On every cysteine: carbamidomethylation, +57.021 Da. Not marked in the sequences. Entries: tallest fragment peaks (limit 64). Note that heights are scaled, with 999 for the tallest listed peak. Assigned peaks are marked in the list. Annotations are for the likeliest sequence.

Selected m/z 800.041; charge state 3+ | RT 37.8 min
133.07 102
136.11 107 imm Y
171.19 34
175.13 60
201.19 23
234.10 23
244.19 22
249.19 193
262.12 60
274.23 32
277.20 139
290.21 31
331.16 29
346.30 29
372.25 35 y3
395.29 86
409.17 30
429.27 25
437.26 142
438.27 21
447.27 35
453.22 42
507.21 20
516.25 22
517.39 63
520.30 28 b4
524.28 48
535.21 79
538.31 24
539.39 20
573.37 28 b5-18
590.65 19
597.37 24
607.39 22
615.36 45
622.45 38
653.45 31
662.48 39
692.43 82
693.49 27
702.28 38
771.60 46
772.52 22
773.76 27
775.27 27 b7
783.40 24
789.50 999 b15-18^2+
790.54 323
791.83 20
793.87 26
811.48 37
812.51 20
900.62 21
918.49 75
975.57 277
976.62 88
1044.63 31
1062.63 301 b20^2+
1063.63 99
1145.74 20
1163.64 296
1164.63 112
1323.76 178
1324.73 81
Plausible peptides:
  YDKLASPEDSASETTMATQPQK | possible, 60%

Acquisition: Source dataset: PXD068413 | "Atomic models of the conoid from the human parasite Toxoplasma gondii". Source species: Toxoplasma gondii. Digestion protease: trypsin. Analysis was carried out on Orbitrap Eclipse. Fragment m/z values are accurate only to about 0.5.